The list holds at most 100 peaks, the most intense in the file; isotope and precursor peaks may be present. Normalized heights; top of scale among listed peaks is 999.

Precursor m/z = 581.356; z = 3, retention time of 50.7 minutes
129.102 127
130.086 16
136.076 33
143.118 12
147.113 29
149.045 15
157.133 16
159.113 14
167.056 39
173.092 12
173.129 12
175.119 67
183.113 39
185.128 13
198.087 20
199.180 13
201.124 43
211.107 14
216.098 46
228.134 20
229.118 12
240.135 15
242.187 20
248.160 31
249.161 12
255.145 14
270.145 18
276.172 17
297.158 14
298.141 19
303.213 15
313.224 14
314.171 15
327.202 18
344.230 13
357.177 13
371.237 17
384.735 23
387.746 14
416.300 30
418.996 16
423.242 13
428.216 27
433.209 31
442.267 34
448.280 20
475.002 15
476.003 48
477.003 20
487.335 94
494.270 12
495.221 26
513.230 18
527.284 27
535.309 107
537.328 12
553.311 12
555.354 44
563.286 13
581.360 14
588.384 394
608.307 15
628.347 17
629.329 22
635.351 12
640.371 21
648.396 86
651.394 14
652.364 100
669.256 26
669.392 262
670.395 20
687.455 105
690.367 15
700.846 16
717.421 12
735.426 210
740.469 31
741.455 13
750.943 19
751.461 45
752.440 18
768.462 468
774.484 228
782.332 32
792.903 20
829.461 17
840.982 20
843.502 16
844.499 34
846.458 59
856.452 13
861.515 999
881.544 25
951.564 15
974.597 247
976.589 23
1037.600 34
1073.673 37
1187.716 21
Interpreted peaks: 175.119 (y1 +R); 303.213 (y2 +K); 416.300 (y3 +L); 487.335 (y4 +A); 588.384 (y5 +T); 687.455 (y6 +V); 344.230 (y6 2+); 774.484 (y7 +S); 387.746 (y7 2+); 861.515 (y8 +S); 974.597 (y9 +I); 1073.673 (y10 +V); 1187.716 (y11 +N); 750.943 (y14 2+ +AEL); 242.187 (b2 +KL); 313.224 (b3 +A); 442.267 (b4 +E); 555.354 (b5 +L); 669.392 (b6 +N); 768.462 (b7 +V); 384.735 (b7 2+); 881.544 (b8 +I); 843.502 (y8-H2O); 844.499 (y8-NH3); 652.364 (b6-NH3); 1037.600 (b10-H2O); 740.469 (a7); 581.360 (p 3+); 157.133 (internal LA-CO); 173.092 (internal TA); 173.129 (internal IS-CO); 183.113 (internal IS-H2O); 185.128 (internal LA); 201.124 (internal IS); 228.134 (internal LN); 314.171 (internal LAE); 327.202 (internal LNV); 357.177 (internal ELN); 428.216 (internal AELN); 670.395 (b6 M+1)
Top candidate: KLAELNVISSVTALKR [very high, 99%]
Calculated monoisotopic mass: 1741.0462 Da | Bonds covered: 14 of 15 | Observed mass: 1741.046 Da

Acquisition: Sample species: Candida albicans. Experimental condition: strain: T0; genotype: wild type; material: cells; medium: YPD; time: exponential phase (OD 1.0-1.5). The peptides result from digestion with trypsin. The experiment used Q Exactive as its mass spectrometer.